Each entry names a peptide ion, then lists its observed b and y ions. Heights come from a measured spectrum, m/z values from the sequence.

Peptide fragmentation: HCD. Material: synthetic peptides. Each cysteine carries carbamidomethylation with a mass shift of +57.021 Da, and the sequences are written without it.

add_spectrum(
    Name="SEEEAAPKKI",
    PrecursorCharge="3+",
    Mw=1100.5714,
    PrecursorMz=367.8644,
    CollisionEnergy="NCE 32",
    peak_list={
    132.102: (13, "y1+"),
    217.082: (38, "b2+"),
    243.176: (32, "y4++"),
    260.197: (73, "y2+"),
    278.694: (11, "y5++"),
    314.213: (8, "y6++"),
    346.124: (8, "b3+"),
    378.734: (3, "y7++"),
    388.292: (23, "y3+"),
    475.167: (5, "b4+"),
    485.345: (100, "y4+"),
    556.382: (26, "y5+"),
    627.419: (23, "y6+"),
    756.461: (10, "y7+"),
    885.504: (1, "y8+")
}
)

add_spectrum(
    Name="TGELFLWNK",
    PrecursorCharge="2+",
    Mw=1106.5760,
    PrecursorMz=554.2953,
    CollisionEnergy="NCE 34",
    peak_list={
    147.113: (100, "y1+"),
    159.076: (75, "b2+"),
    261.156: (73, "y2+"),
    288.119: (59, "b3+"),
    447.235: (43, "y3+"),
    548.271: (10, "b5+"),
    560.319: (31, "y4+"),
    707.388: (48, "y5+"),
    820.472: (31, "y6+"),
    949.514: (17, "y7+"),
    1006.536: (15, "y8+")
}
)

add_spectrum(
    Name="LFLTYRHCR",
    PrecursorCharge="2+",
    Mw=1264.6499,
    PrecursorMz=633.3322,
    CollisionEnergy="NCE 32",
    peak_list={
    175.119: (61, "y1+"),
    261.160: (100, "b2+"),
    335.150: (16, "y2+"),
    374.244: (13, "b3+"),
    396.190: (8, "y5++"),
    446.714: (9, "y6++"),
    472.209: (50, "y3+"),
    475.292: (7, "b4+"),
    503.256: (19, "y7++"),
    546.276: (5, "b8++"),
    576.790: (23, "y8++"),
    791.373: (6, "y5+"),
    794.456: (26, "b6+"),
    892.421: (9, "y6+"),
    931.515: (14, "b7+"),
    1005.505: (8, "y7+"),
    1091.546: (19, "b8+")
}
)

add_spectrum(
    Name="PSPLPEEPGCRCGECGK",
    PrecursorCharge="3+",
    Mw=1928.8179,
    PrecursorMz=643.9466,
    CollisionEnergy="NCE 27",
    peak_list={
    185.092: (10, "b2+"),
    204.134: (1, "y2+"),
    282.145: (1, "b3+"),
    364.165: (1, "y3+"),
    395.229: (4, "b4+"),
    550.229: (2, "y5+"),
    590.736: (7, "y10++"),
    655.258: (4, "y11++"),
    710.260: (1, "y6+"),
    719.779: (2, "y12++"),
    750.367: (1, "b7+"),
    768.305: (100, "y13++"),
    824.847: (7, "y14++"),
    873.374: (44, "y15++"),
    916.890: (11, "y16++"),
    1180.466: (3, "y10+"),
    1309.508: (1, "y11+"),
    1535.604: (1, "y13+")
}
)

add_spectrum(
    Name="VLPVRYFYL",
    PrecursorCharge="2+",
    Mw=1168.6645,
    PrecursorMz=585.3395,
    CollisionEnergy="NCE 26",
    peak_list={
    132.102: (7, "y1+"),
    213.160: (20, "b2+"),
    295.165: (8, "y2+"),
    479.263: (100, "y7++"),
    519.792: (1, "b8++"),
    535.805: (2, "y8++"),
    565.382: (1, "b5+"),
    605.297: (1, "y4+"),
    728.445: (1, "b6+"),
    761.398: (3, "y5+"),
    860.466: (4, "y6+"),
    875.514: (6, "b7+"),
    957.519: (95, "y7+"),
    1038.577: (3, "b8+"),
    1070.603: (1, "y8+")
}
)

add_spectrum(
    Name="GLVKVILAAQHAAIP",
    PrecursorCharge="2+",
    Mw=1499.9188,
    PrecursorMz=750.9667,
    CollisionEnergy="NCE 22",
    peak_list={
    116.071: (1, "y1+"),
    229.155: (2, "y2+"),
    270.181: (1, "b3+"),
    497.345: (1, "b5+"),
    508.288: (1, "y5+"),
    565.856: (1, "b11++"),
    601.374: (5, "b12++"),
    610.429: (1, "b6+"),
    636.346: (1, "y6+"),
    636.893: (30, "b13++"),
    693.435: (100, "b14++"),
    707.383: (1, "y7+"),
    723.513: (1, "b7+"),
    778.421: (1, "y8+"),
    794.550: (1, "b8+"),
    865.587: (1, "b9+"),
    891.505: (1, "y9+"),
    993.646: (1, "b10+"),
    1004.589: (1, "y10+"),
    1103.657: (1, "y11+"),
    1130.704: (1, "b11+"),
    1272.779: (2, "b13+"),
    1385.863: (1, "b14+")
}
)

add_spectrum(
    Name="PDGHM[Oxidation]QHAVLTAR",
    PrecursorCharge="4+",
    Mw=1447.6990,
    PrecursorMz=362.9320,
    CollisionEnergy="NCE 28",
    peak_list={
    174.106: (3, "y3++"),
    175.119: (24, "y1+"),
    204.087: (6, "b4++"),
    213.087: (11, "b2+"),
    230.648: (3, "y4++"),
    246.156: (27, "y2+"),
    273.778: (13, "b7+++"),
    297.457: (13, "b8+++"),
    330.480: (3, "b9+++"),
    347.204: (88, "y3+"),
    384.230: (3, "y7++"),
    407.167: (4, "b4+"),
    410.164: (78, "b7++"),
    412.880: (3, "y11+++"),
    445.682: (84, "b8++"),
    451.223: (13, "y12+++"),
    460.288: (100, "y4+"),
    495.217: (20, "b9++"),
    521.777: (4, "y9++"),
    559.356: (24, "y5+"),
    630.393: (7, "y6+"),
    682.261: (5, "b6+")
}
)

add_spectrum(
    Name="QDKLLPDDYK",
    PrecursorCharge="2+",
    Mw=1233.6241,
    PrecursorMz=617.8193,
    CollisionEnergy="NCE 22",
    peak_list={
    147.113: (12, "y1+"),
    244.093: (5, "b2+"),
    310.176: (100, "y2+"),
    372.188: (5, "b3+"),
    425.203: (11, "y3+"),
    485.272: (9, "b4+"),
    496.277: (14, "y8++"),
    544.767: (6, "b9++"),
    553.790: (7, "y9++"),
    598.356: (20, "b5+"),
    637.283: (75, "y5+"),
    750.367: (28, "y6+"),
    810.436: (8, "b7+"),
    863.451: (18, "y7+"),
    925.463: (43, "b8+"),
    991.546: (11, "y8+"),
    1088.526: (10, "b9+")
}
)

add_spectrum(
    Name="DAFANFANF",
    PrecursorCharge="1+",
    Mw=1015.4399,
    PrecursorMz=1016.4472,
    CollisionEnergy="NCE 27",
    peak_list={
    166.086: (1, "y1+"),
    187.071: (6, "b2+"),
    280.129: (21, "y2+"),
    334.140: (70, "b3+"),
    351.166: (9, "y3+"),
    405.177: (38, "b4+"),
    498.235: (10, "y4+"),
    519.220: (51, "b5+"),
    612.278: (7, "y5+"),
    666.288: (100, "b6+"),
    683.315: (5, "y6+"),
    737.325: (29, "b7+"),
    830.383: (3, "y7+"),
    851.368: (6, "b8+")
}
)

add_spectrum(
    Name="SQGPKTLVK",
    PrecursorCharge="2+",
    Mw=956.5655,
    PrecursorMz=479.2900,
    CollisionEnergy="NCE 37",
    peak_list={
    147.113: (100, "y1+"),
    216.098: (41, "b2+"),
    246.181: (17, "y2+"),
    273.119: (15, "b3+"),
    356.703: (5, "b7++"),
    359.265: (6, "y3+"),
    371.745: (13, "y7++"),
    460.313: (17, "y4+"),
    588.408: (5, "y5+"),
    599.315: (20, "b6+"),
    685.461: (11, "y6+"),
    712.399: (36, "b7+"),
    742.482: (45, "y7+"),
    811.467: (8, "b8+")
}
)

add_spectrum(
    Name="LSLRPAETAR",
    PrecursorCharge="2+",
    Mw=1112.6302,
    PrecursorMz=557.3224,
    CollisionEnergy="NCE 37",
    peak_list={
    175.119: (48, "y1+"),
    201.123: (23, "b2+"),
    246.156: (4, "y2+"),
    322.672: (11, "y6++"),
    347.204: (21, "y3+"),
    384.224: (1, "b7++"),
    400.722: (3, "y7++"),
    434.748: (2, "b8++"),
    457.264: (7, "y8++"),
    470.309: (22, "b4+"),
    476.246: (3, "y4+"),
    500.780: (6, "y9++"),
    547.283: (7, "y5+"),
    638.398: (4, "b6+"),
    644.336: (100, "y6+"),
    767.441: (24, "b7+"),
    868.489: (9, "b8+"),
    939.526: (14, "b9+")
}
)

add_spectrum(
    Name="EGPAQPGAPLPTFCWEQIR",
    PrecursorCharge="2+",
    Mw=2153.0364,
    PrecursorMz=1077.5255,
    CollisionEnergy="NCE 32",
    peak_list={
    175.119: (7, "y1+"),
    187.071: (3, "b2+"),
    284.124: (10, "b3+"),
    288.203: (3, "y2+"),
    355.161: (19, "b4+"),
    416.262: (8, "y3+"),
    483.220: (21, "b5+"),
    545.304: (4, "y4+"),
    580.273: (4, "b6+"),
    618.795: (13, "y9++"),
    637.294: (2, "b7+"),
    675.337: (1, "y10++"),
    708.331: (15, "b8+"),
    723.864: (4, "y11++"),
    731.383: (4, "y5+"),
    759.382: (2, "y12++"),
    836.419: (17, "y14++"),
    891.414: (15, "y6+"),
    918.468: (2, "b10+"),
    984.493: (1, "y17++"),
    1038.483: (6, "y7+"),
    1139.530: (3, "y8+"),
    1236.583: (61, "y9+"),
    1349.667: (4, "y10+"),
    1446.720: (74, "y11+"),
    1517.757: (8, "y12+"),
    1574.778: (9, "y13+"),
    1671.831: (100, "y14+"),
    1799.890: (1, "y15+"),
    1870.927: (1, "y16+")
}
)